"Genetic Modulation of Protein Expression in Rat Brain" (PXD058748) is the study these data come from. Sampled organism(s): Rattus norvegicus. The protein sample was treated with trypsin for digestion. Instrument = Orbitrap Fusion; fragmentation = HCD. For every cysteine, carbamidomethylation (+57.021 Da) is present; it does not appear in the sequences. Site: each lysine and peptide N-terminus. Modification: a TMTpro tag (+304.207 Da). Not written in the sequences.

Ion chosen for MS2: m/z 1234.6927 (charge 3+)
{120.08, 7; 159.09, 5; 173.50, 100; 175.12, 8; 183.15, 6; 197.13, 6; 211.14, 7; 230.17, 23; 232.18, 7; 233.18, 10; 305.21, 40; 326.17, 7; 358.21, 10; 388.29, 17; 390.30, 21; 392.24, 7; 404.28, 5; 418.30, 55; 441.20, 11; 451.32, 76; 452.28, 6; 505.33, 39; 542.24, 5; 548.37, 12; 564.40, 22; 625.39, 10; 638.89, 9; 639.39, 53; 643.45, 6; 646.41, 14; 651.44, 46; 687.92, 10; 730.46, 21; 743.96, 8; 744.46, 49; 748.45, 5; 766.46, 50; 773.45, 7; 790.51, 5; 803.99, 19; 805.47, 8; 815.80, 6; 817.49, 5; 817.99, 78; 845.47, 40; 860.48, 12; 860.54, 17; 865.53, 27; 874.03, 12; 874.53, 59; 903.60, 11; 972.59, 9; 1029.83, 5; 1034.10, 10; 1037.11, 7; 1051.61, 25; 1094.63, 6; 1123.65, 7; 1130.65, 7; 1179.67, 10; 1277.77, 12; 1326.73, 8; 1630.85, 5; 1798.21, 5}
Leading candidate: LSPQDKPIFLPVEDTSFQWVDSLK
Match confidence: 99%
Other contenders: none found
Formula: C154[13C]21H272N32[15N]6O48 | Explained intensity: 68% | Backbone bonds with an ion: 19 of 23 | Source protein: Fatty acid synthase (Fasn, P12785) | Protein positions: 1400-1423 | Organism: Rattus norvegicus | Neutral mass: 3701.056 Da | Order not shown by the fragments: P3-D5, P11-V12, T15-S16
Peak annotations:
120.08	imm(F)
159.09	imm(W)
183.15	internal PI-CO
197.13	internal PV
211.14	internal PI
305.21	intact tag
326.17	internal PVE
358.21	internal PIF
390.30	a1
418.30	b1
441.20	internal PVED
451.32	y1
505.33	b2
542.24	internal PVEDT
564.40	y2
639.39	b6^2
643.45	internal KPI
651.44	y3
687.92	b7^2
744.46	b8^2
748.45	y4-H2O
766.46	y4
773.45	internal PQDK
790.51	internal KPIF
817.99	b9^2
845.47	b5
865.53	y5
874.53	b10^2
972.59	b12^2
1037.11	b13^2
1051.61	y6
1094.63	b14^2
1179.67	y7
1277.77	b6
1326.73	y8